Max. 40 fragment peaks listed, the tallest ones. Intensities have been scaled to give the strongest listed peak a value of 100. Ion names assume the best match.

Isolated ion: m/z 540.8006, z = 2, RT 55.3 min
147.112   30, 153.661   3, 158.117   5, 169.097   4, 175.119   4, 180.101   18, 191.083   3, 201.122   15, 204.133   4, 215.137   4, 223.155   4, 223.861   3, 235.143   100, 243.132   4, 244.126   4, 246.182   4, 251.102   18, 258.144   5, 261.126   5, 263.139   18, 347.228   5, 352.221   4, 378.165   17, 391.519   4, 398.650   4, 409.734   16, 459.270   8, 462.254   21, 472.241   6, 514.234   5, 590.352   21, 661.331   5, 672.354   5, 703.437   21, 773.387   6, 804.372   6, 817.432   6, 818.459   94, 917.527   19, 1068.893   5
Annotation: 147.112 [y1], 246.182 [y2], 347.228 [y3], 462.254 [y4], 590.352 [y5], 703.437 [y6], 352.221 [y6^2], 818.459 [y7], 409.734 [y7^2], 917.527 [y8], 459.270 [y8^2], 263.139 [b2], 378.165 [b3], 235.143 [a2], 201.122 [internal TV], 472.241 [internal DIKD]
Peptide call: YVDIKDTVK
Confidence in the match: high, 99%
Alternatives: n/a
Formula: C49H81N11O16
Intensity explained: 74%
Cleavages seen: 8 of 8
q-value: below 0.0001
Protein: ATP synthase subunit beta (atpD, Q6MGM7)
Position in protein: 424-432
Neutral mass: 1079.587 Da
Order not shown by the fragments: none

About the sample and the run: Experimental condition: organism: Bdellovibrio bacteriovorus; material: cells; extract: whole cell extract; method: Q Exactive, HCD, 120 min gradient. Protease: trypsin. These are HCD spectra.